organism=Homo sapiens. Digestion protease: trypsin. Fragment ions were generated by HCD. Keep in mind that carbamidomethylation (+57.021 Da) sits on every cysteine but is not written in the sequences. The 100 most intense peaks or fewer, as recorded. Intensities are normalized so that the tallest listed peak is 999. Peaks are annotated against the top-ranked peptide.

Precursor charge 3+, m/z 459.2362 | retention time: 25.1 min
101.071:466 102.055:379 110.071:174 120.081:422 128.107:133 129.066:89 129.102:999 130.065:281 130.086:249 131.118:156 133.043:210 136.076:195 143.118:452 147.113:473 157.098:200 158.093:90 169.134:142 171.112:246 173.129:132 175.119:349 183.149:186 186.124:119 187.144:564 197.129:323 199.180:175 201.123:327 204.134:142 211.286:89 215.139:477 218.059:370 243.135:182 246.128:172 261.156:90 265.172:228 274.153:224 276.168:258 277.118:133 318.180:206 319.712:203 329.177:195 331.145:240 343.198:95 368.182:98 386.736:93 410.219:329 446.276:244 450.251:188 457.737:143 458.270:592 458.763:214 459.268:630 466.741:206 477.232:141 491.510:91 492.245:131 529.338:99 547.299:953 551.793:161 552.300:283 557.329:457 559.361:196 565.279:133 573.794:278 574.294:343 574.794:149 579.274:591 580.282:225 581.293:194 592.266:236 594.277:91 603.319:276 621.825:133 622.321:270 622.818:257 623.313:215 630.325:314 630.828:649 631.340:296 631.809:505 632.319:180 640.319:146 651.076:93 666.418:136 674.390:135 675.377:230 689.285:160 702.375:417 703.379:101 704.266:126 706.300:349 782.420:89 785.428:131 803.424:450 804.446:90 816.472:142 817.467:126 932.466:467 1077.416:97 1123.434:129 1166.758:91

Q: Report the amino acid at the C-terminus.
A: Residue: lysine (K).

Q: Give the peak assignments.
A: 102.055 immonium E, 129.102 y1-18, 130.086 y1-17, 133.043 immonium C(cam), 147.113 y1, 186.124 y2-18, 204.134 y2, 246.128 a2, 318.180 y3, 329.177 y6-17^2+, 331.145 b3, 446.276 y4, 466.741 y8^2+, 551.793 y10^2+, 559.361 y5, 631.809 y11^2+, 674.390 y6, 785.428 y7-18, 803.424 y7, 932.466 y8

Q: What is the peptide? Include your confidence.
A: ICGLEEDLKNGK
Estimated confidence: very high, 99%
Other candidates: none close

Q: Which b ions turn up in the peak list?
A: b3.

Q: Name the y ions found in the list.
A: y1, y2, y3, y4, y5, y6, y7, y8, y10 and y11.

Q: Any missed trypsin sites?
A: The missed-cleavage count is 1, with no cut after K9.